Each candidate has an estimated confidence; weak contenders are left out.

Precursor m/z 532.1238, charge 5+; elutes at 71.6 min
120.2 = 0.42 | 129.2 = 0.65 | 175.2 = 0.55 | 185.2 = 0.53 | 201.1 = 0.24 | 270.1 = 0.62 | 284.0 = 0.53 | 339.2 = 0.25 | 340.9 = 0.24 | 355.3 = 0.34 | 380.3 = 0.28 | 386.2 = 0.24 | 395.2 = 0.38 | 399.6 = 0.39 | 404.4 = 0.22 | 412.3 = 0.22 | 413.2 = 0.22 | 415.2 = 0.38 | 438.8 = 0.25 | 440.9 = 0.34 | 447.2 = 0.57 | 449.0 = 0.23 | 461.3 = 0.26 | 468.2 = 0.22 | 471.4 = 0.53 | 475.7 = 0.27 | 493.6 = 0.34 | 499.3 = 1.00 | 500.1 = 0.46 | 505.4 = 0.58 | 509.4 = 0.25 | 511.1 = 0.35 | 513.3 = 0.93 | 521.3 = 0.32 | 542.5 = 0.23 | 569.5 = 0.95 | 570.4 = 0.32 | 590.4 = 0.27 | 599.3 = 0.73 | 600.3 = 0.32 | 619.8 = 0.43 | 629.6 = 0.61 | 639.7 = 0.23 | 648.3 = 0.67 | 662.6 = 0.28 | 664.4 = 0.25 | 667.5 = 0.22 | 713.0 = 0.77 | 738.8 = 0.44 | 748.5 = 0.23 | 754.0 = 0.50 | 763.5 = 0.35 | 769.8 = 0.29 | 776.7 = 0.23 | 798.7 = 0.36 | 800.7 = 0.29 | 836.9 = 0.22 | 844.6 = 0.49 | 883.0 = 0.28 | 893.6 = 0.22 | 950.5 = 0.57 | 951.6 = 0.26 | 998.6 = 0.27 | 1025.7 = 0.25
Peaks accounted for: 175.2 [y1+] | 185.2 [a2+] | 270.1 [b3+] | 447.2 [b9++] | 499.3 [y4+] | 500.1 [y4+ isotope] | 509.4 [a6+] | 513.3 [y14+++ or y9++] | 648.3 [y12++] | 667.5 [y6-NH3+] | 798.7 [y7+] | 883.0 [y16++] | 893.6 [b9+ or y8-H2O+] | 1025.7 [y9+]
Top hit: VIGLPGDKIQVIEGVLNINGKPVKR - 0.90
PTMs: none; Mass error: +1.0 ppm; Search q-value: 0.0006; Observed mass: 2655.583 Da

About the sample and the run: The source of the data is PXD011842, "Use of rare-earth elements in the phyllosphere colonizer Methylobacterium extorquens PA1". The sample comes from Methylorubrum extorquens PA1. Sample conditions: strain: PA1; material: bacterial cells. Cleaved with trypsin. Instrument used: Orbitrap Fusion. Fragmentation used: HCD. Low-resolution MS/MS; allow 0.5 m/z on fragment masses.